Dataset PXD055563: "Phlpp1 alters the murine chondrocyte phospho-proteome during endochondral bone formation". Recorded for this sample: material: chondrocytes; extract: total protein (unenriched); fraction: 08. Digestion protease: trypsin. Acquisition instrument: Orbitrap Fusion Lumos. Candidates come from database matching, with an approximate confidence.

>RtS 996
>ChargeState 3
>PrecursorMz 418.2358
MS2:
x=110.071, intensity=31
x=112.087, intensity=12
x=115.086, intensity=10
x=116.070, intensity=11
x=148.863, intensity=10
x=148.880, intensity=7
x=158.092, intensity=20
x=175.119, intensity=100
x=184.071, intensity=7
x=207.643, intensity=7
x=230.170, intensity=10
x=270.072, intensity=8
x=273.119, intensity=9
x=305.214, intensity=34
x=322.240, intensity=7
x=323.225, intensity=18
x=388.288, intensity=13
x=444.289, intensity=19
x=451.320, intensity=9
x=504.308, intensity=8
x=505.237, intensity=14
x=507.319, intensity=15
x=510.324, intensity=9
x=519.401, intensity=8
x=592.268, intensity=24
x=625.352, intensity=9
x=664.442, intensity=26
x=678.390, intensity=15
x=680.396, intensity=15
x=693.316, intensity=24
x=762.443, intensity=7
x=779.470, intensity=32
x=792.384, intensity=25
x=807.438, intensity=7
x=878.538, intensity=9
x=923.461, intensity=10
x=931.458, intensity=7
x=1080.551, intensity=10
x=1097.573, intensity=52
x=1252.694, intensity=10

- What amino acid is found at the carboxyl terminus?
  The residue is arginine (R).

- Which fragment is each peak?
  y1 175.119, y5 505.237, y6 592.268, y7 693.316, y8 792.384, y1-NH3 158.092, y2-NH3 273.119, prec 1252.694, immonium R-NH3 112.087, whole tag 305.214

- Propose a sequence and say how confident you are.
  #1 [TMTpro]-RVTSGSADR 99%

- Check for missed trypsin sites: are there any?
  1, namely after R1.

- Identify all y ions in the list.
  y1, y5, y6, y7 and y8.